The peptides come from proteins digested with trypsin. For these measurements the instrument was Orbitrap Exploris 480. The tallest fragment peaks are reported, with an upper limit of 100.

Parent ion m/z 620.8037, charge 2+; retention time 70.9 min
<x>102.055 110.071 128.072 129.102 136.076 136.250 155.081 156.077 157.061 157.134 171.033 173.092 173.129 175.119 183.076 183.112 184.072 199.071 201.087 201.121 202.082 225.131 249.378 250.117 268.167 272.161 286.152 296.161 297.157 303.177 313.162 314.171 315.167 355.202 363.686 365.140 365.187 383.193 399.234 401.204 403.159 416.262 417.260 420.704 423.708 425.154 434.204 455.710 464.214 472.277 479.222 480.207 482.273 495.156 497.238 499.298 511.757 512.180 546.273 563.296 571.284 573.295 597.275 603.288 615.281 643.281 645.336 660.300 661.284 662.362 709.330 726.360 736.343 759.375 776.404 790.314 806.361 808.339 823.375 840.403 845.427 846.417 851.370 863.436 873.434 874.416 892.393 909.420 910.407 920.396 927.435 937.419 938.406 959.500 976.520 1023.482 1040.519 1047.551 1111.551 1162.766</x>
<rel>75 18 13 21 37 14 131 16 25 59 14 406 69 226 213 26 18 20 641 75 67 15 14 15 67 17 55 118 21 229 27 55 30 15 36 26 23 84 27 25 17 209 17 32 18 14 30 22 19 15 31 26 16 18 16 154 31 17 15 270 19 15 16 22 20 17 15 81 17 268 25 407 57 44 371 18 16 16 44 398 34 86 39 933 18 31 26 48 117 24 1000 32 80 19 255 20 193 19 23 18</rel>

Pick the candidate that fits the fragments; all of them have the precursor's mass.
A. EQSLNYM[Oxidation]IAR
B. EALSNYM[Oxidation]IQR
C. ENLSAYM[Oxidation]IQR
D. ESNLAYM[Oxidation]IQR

B fits best.

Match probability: 99%
Fragment matches:
| m/z | ion |
|---|---|
| 175.12 | y1 |
| 303.18 | y2 |
| 416.26 | y3 |
| 563.30 | y4 |
| 726.36 | y5 |
| 363.69 | y5++ |
| 840.40 | y6 |
| 420.70 | y6++ |
| 927.44 | y7 |
| 1040.52 | y8 |
| 1111.55 | y9 |
| 201.09 | b2 |
| 314.17 | b3 |
| 401.20 | b4 |
| 286.15 | y2-NH3 |
| 399.23 | y3-NH3 |
| 499.30 | y4-CH4SO |
| 546.27 | y4-NH3 |
| 662.36 | y5-CH4SO |
| 709.33 | y5-NH3 |
| 776.40 | y6-CH4SO |
| 823.38 | y6-NH3 |
| 863.44 | y7-CH4SO |
| 909.42 | y7-H2O |
| 910.41 | y7-NH3 |
| 455.71 | y7-NH3++ |
| 976.52 | y8-CH4SO |
| 511.76 | y8-H2O++ |
| 1047.55 | y9-CH4SO |
| 183.08 | b2-H2O |
| 296.16 | b3-H2O |
| 383.19 | b4-H2O |
| 497.24 | b5-H2O |
| 660.30 | b6-H2O |
| 661.28 | b6-NH3 |
| 102.06 | a1 |
| 173.09 | a2 |
| 173.13 | int. LS-CO |
| 183.11 | int. LS-H2O |
| 184.07 | int. SN-H2O |
| 201.12 | int. LS |
| 202.08 | int. SN |
| 272.16 | int. ALS |
| 297.16 | int. LSN-H2O |
| 315.17 | int. LSN |
| 512.18 | int. SNYM[Oxidation] |
| 136.08 | imm Y |